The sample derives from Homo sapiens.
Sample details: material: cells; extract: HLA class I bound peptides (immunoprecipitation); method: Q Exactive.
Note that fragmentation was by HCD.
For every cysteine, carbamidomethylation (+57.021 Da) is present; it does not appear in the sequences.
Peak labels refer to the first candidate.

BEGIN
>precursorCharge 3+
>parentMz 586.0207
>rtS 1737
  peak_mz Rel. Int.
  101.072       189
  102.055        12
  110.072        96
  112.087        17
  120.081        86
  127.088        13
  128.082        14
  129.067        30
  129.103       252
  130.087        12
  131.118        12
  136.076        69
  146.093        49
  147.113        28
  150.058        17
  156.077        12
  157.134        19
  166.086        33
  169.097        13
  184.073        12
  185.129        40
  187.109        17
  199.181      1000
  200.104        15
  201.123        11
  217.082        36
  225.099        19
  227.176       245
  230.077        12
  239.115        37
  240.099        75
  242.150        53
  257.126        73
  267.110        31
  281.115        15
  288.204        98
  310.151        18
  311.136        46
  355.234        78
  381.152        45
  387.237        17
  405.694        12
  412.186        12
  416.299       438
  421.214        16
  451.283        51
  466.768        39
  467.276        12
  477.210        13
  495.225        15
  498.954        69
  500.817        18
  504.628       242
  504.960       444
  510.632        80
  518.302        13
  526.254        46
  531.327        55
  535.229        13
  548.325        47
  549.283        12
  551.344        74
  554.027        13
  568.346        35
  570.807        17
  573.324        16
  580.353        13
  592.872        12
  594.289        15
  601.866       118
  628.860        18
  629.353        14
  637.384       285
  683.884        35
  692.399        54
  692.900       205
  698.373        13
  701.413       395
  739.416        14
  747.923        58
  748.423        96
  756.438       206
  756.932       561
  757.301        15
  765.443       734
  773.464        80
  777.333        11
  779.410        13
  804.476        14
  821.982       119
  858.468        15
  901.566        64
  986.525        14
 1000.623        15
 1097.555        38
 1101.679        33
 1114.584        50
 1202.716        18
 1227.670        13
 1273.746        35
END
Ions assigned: y1 147.113, y3 416.299, y4 531.327, y6 773.464, y6^2 387.237, y7 901.566, y7^2 451.283, y8 1000.623, y8^2 500.817, y9 1101.679, y9^2 551.344, y10 1202.716, y10^2 601.866, y11 1273.746, y11^2 637.384, y12^2 701.413, y13^2 765.443, y13^3 510.632, y14^2 821.982, y14^3 548.325, b2 227.176, b3 355.234, y1-18 129.103, y1-17 130.087, y12-18^2 692.399, y12-17^2 692.900, y13-17^2 756.932, a2 199.181, precursor-17^3 580.353, int QA 200.104, int TV 201.123, int IQ 242.150, int QQ 257.126, immonium Q 101.072, immonium R-17 112.087
Match: LIQQATTVKNKDIRK
Estimated confidence: confident
Close rivals: none close
Precursor mass error: +2.0 ppm
Share of listed intensity explained: 67%
Protein match: Large ribosomal subunit protein uL6 (RPL9, P32969)
Location: 160-174
Order taken from the database: N10-K11, I13-R14